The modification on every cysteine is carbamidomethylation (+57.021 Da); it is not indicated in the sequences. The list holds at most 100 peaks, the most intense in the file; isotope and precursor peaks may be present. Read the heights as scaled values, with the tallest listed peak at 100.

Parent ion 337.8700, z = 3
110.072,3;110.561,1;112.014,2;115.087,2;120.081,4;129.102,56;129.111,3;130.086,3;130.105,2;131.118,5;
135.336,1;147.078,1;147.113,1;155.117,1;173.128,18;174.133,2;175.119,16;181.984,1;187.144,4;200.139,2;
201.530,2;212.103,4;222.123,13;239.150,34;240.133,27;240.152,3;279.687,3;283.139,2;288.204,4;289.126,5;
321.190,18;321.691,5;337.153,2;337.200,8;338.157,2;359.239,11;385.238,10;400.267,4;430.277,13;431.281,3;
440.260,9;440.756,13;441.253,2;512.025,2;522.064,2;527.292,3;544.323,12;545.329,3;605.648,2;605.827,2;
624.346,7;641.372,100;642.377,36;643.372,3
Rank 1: LQ(deam)KPNAAIR
Reliability: very strong
Molecular formula: C44H78N14O13
Theoretical neutral mass: 1010.5873 Da
Bonds covered: 7 of 8
Measured neutral mass: 1010.588 Da
Order not shown by the fragments: L1-Q2
Labelled peaks:
175.119	y1
212.103	internal PN
283.139	internal PNA
288.204	y2
321.190	y6^2+
321.691	y6^2+ M+1
359.239	y3
385.238	y7^2+
430.277	y4
431.281	y4 M+1
527.292	y5-NH3
544.323	y5
545.329	y5 M+1
624.346	y6-NH3
641.372	y6
642.377	y6 M+1

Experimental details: Source species: Homo sapiens. The protein sample was treated with trypsin for digestion. Fragmentation by HCD.